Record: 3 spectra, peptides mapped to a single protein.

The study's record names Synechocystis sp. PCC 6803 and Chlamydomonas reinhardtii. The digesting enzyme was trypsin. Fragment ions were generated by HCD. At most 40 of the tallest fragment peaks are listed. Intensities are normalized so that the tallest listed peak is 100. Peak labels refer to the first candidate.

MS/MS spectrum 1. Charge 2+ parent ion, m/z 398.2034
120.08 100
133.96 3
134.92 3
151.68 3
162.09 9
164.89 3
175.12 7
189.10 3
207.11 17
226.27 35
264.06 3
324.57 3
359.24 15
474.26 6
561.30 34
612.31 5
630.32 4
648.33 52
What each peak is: imm. F (120.08) | y1+ (175.12) | a2+ (207.11) | y3+ (359.24) | y4+ (474.26) | y5+ (561.30) | y6-H2O+ (630.32) | y6+ (648.33)
Leading candidate: FSSDALR
Assignment confidence: very high

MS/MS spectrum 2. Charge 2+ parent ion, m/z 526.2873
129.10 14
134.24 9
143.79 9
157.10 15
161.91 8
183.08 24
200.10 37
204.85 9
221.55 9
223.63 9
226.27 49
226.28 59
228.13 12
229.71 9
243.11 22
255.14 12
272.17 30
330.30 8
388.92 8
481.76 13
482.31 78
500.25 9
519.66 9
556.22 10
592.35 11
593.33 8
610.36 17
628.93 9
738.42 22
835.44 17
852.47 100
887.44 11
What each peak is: b2-NH3+ (183.08) | b2+ (200.10) | int(QN) (243.11) | y2-NH3+ (255.14) | y2+ (272.17) | y4+ (482.31) | y5-NH3+ (593.33) | y5+ (610.36) | y6+ (738.42) | y7-NH3+ (835.44) | y7+ (852.47)
Leading candidate: AQNQQPLPR
Assignment confidence: very high

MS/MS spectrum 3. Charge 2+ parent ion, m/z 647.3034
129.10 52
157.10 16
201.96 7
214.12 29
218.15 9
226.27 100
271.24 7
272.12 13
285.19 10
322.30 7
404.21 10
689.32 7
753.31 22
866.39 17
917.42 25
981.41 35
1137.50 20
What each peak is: a2+ (129.10) | b2+ (157.10) | b3+ (214.12) | y2+ (218.15) | int(GVD) (272.12) | y4+ (404.21) | y7+ (753.31) | y8+ (866.39) | y9-CH4SO+ (917.42) | y9+ (981.41) | y11+ (1137.50)
Leading candidate: GVGVDLSM[+15.9949]DGEAK
Assignment confidence: very high

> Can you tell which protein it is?
Uncharacterized protein (CHLRE_07g350350v5, A8IU61, Chlamydomonas reinhardtii).

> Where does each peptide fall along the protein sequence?
AQNQQPLPR (171-179), FSSDALR (464-470), GVGVDLSMDGEAK (988-1000).

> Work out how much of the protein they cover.
In residues: 29 of 1301, or 2%.